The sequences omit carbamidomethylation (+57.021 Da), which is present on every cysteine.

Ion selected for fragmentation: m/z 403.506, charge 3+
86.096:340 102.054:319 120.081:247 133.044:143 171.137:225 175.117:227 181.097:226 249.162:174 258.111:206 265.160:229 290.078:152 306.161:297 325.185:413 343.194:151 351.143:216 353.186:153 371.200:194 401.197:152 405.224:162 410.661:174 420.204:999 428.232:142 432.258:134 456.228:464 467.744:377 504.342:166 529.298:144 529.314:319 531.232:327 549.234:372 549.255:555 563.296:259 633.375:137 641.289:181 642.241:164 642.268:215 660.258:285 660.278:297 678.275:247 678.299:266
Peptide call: EGALCEENMR (0.99)
Mods: only the fixed ones; Backbone bonds with an ion: 7 of 9; Protein: Elongation factor 2 (EEF2, P13639); Location: 689-698; Observed mass: 1207.496 Da; Residues the ladder does not order: E1-A3
Ions assigned: y1 at 175.117, y2 at 306.161, y3 at 420.204, y4 at 549.255, y5 at 678.299, b3 at 258.111, b4 at 371.200, b5 at 531.232, b6 at 660.258, y5-H2O at 660.278, y6-H2O 2+ at 410.661, b4-H2O at 353.186, b6-H2O at 642.268, a1 at 102.054, Imm-L/I at 86.096, Imm-C(cam) at 133.044

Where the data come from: The sample is from Homo sapiens. Sample details: material: induced pluripotent stem cells; strain: 32R1-P32. Protease: trypsin. Mass spectrometer used: TripleTOF 5600.